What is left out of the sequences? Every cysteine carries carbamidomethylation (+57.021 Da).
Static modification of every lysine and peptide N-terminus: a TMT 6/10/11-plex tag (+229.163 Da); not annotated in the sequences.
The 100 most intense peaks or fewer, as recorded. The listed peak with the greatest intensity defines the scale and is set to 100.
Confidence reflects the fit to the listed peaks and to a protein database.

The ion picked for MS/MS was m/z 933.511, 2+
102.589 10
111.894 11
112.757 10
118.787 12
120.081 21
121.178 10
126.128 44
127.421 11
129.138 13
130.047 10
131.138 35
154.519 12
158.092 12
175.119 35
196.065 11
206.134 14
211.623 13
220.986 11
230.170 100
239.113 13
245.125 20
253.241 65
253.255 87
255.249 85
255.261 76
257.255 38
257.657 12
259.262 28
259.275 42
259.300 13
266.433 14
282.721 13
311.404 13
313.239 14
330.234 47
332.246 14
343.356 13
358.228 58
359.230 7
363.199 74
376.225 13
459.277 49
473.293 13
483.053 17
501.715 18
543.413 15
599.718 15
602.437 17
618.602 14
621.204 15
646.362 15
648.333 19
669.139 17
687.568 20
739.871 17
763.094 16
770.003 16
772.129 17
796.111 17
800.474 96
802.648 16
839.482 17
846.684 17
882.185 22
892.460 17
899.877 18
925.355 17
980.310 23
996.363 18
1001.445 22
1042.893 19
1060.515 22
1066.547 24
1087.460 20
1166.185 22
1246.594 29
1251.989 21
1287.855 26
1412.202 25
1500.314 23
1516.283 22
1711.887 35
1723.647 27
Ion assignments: 120.081 (Imm-F), 126.128 (reporter ion), 129.138 (reporter ion), 131.138 (reporter ion), 158.092 (y1-NH3+), 175.119 (y1+), 230.170 (intact tag), 245.125 (y2-NH3+), 330.234 (a1+), 358.228 (b1+), 359.230 (b1+ 13C), 363.199 (y3+), 459.277 (b2+), 648.333 (y6+), 800.474 (b5+), 1066.547 (y10+)
Proposed sequence: QTILDIFSAGIDTSR
Conf.: probable, 90%
Lower-ranked matches: nothing close
Modifications: only the fixed ones
Formula: C79[13C]4H137N20[15N]O27
Calculated monoisotopic mass: 1865.0097 Da
Share of listed intensity explained: 31%
Protein: Steroid 21-hydroxylase (MGAL_10B020497, A0A8B6CKP9)
Protein positions: 315-329
Observed mass: 1865.007 Da
Order not shown by the fragments: I3-D5, I6-A9, G10-D12, T13-S14

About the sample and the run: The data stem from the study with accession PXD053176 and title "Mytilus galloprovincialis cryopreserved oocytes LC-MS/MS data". Sample organism: Mytilus galloprovincialis. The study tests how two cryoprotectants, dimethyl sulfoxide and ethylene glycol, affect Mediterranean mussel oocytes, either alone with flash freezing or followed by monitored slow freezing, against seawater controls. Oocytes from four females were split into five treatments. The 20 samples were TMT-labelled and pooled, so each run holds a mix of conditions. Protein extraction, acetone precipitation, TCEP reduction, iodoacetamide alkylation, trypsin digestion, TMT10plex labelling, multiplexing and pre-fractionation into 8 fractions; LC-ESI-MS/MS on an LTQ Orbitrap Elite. Sample conditions: material: oocytes; multiplexed conditions: seawater control, DMSO 1.5 M, ethylene glycol 1.5 M, each cryoprotectant with flash freezing or monitored slow freezing; fraction: 7. Enzyme: trypsin. Data were collected on LTQ Orbitrap Elite.